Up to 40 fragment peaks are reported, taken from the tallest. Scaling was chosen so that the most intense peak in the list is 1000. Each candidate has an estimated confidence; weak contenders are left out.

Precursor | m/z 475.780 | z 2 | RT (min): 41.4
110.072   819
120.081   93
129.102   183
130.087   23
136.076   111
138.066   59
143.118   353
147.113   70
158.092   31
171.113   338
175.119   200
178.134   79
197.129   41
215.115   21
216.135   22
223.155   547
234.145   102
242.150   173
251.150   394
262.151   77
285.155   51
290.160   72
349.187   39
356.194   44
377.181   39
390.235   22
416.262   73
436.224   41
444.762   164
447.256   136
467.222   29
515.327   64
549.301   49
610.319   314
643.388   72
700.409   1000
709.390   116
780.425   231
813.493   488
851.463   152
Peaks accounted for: 700.409 (y7) | 110.072 (immonium H) | 223.155 (a2) | 813.493 (y8) | 251.150 (b2) | 175.119 (y1) | 416.262 (y4) | 643.388 (y6) | 290.160 (b3-H2O) | 515.327 (y5) | 285.155 (internal GQV) | 356.194 (internal GQVA) | 158.092 (y1-NH3) | 215.115 (y2-NH3)
Peptide candidates:
  HLGQVAIGR - 0.99
PTMs: none
Chemical formula: C41H71N15O11
Share of listed intensity explained: 56%
Bonds covered: 6 of 8
Measured neutral mass: 949.545 Da
Order not shown by the fragments: A6-G8
Another precursor seems to contribute: VAAVYGGVSK, 2+, precursor 475.77. Ions: 147.113 (y1) | 171.113 (b2) | 234.145 (y2) | 242.150 (b3) | 390.235 (y4) | 447.256 (y5) | 610.319 (y6) | 709.390 (y7) | 780.425 (y8) | 851.463 (y9)

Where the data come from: The proteins had been digested by trypsin. Measurements were performed with Q Exactive as the instrument.